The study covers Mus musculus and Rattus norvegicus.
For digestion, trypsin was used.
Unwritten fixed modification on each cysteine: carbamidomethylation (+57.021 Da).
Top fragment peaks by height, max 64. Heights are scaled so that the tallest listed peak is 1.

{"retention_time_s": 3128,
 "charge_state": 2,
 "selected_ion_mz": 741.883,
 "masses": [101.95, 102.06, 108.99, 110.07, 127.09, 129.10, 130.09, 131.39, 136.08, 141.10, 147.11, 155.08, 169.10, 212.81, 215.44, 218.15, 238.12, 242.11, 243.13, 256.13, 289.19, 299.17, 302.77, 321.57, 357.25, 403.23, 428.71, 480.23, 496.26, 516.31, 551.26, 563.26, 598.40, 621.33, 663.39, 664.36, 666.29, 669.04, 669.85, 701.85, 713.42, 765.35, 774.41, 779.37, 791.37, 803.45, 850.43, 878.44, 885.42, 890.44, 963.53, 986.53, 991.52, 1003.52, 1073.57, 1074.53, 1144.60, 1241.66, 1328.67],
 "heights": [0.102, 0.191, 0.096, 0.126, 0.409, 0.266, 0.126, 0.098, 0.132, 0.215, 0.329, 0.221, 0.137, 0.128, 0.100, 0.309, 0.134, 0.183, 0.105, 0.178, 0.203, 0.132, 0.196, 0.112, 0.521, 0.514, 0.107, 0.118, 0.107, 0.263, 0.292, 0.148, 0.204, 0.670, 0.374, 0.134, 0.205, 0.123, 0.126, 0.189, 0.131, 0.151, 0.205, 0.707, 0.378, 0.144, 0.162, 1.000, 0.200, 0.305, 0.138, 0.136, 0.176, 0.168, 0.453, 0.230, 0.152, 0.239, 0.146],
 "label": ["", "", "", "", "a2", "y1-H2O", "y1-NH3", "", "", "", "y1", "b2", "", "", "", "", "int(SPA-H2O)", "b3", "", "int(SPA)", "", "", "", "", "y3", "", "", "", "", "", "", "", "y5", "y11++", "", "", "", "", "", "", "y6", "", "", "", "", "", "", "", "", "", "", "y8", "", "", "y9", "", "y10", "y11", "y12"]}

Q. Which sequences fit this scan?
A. GPSPASCIDQLPIK 0.99

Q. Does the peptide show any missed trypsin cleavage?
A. No.